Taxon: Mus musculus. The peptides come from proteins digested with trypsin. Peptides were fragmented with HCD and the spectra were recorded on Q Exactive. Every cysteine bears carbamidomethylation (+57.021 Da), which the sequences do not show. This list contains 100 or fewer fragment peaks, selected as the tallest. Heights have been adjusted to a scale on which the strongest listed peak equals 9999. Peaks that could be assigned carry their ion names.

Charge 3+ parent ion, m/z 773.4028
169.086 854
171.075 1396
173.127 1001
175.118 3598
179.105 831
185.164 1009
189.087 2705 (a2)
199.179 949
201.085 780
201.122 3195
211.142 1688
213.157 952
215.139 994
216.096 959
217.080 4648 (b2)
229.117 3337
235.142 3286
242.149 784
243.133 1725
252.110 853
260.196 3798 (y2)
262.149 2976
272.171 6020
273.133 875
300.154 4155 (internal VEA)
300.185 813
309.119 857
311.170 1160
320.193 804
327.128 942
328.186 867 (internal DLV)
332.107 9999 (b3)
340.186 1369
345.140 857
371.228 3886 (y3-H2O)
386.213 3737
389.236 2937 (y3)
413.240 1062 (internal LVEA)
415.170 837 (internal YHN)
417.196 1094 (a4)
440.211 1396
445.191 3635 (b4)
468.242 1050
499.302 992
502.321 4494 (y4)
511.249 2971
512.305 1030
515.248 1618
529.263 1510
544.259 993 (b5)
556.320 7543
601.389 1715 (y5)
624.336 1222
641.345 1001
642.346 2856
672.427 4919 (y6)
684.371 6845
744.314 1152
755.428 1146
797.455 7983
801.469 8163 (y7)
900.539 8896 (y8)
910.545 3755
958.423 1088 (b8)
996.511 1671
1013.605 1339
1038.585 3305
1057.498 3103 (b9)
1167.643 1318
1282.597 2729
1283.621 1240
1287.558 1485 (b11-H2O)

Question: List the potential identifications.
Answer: TDDLVYHNVM[Oxidation]TLVEAVLELK
Reliability: very strong, 99%